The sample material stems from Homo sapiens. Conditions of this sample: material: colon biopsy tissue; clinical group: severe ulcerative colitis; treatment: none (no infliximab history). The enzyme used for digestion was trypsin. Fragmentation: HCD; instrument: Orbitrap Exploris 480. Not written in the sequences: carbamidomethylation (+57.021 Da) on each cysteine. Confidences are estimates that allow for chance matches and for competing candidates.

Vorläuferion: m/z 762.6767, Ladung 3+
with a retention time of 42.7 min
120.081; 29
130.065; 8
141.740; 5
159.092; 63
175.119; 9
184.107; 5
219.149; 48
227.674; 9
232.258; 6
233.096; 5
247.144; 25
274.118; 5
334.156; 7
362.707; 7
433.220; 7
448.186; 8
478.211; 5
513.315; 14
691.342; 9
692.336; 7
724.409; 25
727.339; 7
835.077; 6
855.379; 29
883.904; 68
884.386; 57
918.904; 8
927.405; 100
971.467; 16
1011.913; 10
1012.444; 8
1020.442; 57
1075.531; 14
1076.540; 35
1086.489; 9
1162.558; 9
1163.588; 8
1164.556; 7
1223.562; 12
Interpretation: VFWSGPCASAHDSCPNPIQR
Confidence: secure, 99%
PTMs: only the fixed ones; Theoretical neutral mass: 2285.0106 Da; Precursor mass error: -1.0 ppm; Cleavages seen: 9 of 19; From protein: Interferon regulatory factor 5 (IRF5, Q13568); Residues: 344-363; Order not fixed by the main ion series: V1-F2, S4-G5, P6-A10, S13-C14, P15-N16, P17-Q19
Ion assignments:
120.08 → imm(F)
159.09 → imm(W)
175.12 → y1
219.15 → a2
247.14 → b2
274.12 → internal WS
334.16 → internal FW
362.71 → y6++
433.22 → b3
478.21 → internal FWSG
513.32 → y4
724.41 → y6
855.38 → y15++
918.90 → y17-NH3++
927.41 → y17++
971.47 → y8
1011.91 → y18-NH3++
1020.44 → y18++
1086.49 → y9
1223.56 → y10